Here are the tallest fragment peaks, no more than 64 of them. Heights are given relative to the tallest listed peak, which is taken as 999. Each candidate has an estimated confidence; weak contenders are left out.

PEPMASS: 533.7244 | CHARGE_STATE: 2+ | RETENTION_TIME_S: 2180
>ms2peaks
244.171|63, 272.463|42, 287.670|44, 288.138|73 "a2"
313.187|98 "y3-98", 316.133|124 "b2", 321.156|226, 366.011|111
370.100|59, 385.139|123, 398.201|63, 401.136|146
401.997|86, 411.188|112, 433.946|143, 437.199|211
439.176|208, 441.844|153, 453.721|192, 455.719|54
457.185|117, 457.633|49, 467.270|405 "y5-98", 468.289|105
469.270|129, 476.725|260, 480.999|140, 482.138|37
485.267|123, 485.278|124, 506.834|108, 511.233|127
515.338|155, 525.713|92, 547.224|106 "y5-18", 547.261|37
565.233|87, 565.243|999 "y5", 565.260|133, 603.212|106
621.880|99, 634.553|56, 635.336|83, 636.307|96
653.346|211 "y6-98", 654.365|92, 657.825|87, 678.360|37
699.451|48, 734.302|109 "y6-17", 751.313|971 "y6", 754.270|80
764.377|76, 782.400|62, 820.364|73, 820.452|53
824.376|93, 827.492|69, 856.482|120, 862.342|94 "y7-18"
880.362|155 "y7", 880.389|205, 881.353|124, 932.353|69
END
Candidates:
1. WEWPGS(+79.97)PK | 0.99
Modified residues: phosphorylation on S6 | Calculated monoisotopic mass: 1065.4321 Da | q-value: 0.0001 | Protein's organism: Homo sapiens | Residues whose order the peaks leave open: P4-K8

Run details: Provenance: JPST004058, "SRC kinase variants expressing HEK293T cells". The origin of the sample is Homo sapiens. Recorded for this sample: strain: HEK293T; material: cell lysate; extract: TiO2 phosphopeptide enrichment. Cleavage enzyme: trypsin.